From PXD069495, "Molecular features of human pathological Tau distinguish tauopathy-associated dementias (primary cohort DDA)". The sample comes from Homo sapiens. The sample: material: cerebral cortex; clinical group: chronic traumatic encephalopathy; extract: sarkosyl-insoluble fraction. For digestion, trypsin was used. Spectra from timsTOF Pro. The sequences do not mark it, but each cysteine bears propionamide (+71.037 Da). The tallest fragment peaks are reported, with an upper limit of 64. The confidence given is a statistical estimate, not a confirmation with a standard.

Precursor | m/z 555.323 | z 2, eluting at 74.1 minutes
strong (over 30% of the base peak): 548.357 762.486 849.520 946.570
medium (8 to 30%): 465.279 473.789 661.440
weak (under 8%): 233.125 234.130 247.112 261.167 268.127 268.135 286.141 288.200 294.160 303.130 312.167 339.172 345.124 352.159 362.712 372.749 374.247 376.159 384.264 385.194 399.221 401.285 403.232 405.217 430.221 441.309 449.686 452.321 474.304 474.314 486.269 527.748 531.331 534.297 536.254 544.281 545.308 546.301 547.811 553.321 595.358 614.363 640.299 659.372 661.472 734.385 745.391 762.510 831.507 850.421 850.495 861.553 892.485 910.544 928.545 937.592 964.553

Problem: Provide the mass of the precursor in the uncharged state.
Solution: A neutral mass of 1108.631 Da follows from (m/z − 1.00728) × 2.

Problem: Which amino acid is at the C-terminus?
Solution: R (arginine).

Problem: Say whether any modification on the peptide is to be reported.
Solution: No modification to report.

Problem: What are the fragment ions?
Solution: {"849.52": "y(7)+", "548.36": "y(4)+", "946.57": "y(8)+", "762.49": "y(6)+", "661.44": "y(5)+", "473.79": "y(8)++", "465.28": "y(8)-NH3++", "401.29": "y(3)+", "288.20": "y(2)+", "384.26": "y(3)-NH3+", "531.33": "y(4)-NH3+", "831.51": "y(7)-H2O+", "268.13": "int(PST-H2O)", "286.14": "int(PST)", "544.28": "b(5)-H2O+", "659.37": "int(PSTLFL)", "233.13": "a(2)+", "399.22": "int(PSTL)", "928.55": "y(8)-H2O+"}

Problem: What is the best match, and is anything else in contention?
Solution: YPSTLFLLR
Conf.: confident

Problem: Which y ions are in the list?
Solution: y2, y3, y4, y5, y6, y7 and y8.

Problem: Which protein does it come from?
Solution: Serine/threonine-protein phosphatase 2B catalytic subunit beta isoform (PPP3CB, P16298), residues 149 to 157.

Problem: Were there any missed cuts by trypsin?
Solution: Missed cleavages: none.